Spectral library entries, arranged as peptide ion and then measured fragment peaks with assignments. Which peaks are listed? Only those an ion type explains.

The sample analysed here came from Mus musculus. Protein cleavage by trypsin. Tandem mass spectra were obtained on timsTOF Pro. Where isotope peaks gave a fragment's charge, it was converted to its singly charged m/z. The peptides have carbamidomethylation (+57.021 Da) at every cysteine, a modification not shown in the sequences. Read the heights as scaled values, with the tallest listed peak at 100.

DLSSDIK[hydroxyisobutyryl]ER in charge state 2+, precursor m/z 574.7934
201.1225 10 a2
229.1149 5 b2
451.7306 5 y7-H2O++
460.7286 3 y7++
518.2946 13 y3
565.7868 5 p-H2O++
631.2908 3 b6
631.3796 13 y4
746.4020 32 y5
833.4327 30 y6
920.4686 100 y7
ID confidence: 90%